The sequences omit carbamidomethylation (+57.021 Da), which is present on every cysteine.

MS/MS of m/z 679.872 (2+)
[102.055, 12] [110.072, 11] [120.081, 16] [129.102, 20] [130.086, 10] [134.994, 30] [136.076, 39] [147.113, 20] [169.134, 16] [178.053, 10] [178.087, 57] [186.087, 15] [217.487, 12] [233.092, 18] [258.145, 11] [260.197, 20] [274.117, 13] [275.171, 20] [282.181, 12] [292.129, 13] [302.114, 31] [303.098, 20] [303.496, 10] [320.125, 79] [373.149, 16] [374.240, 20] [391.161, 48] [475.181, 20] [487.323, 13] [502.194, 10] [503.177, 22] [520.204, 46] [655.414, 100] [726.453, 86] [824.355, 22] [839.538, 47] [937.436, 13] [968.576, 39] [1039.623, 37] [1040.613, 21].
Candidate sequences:
1) (+42.01)-YNAEIAPALVQK: 55%
Measured neutral mass: 1357.729 Da
Labelled peaks:
y6	655.414
y7	726.453
b2	320.125
a1	178.087
b3	391.161
y8	839.538
b4	520.204
y9	968.576
imm(Y)	136.076
y10	1039.623
b2-H2O	302.114
b4-NH3	503.177
y2	275.171
y1-H2O	129.102
b2-NH3	303.098
y3	374.240
y1	147.113
b3-H2O	373.149
internal NA	186.087
y4	487.323
a2	292.129
imm(E)	102.055
internal IAP	282.181
y2-NH3	258.145
y1-NH3	130.086
b4-H2O	502.194

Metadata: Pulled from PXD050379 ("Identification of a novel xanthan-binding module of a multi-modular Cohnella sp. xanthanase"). Organism(s): Cohnella sp. Sample details: strain: 56 VKM B-36720; genome: JAZDQE000000000; material: culture supernatant (secretome); extract: in-gel tryptic digest. Proteolysis was carried out with trypsin. Tandem mass spectra were obtained on Q Exactive HF by means of HCD fragmentation.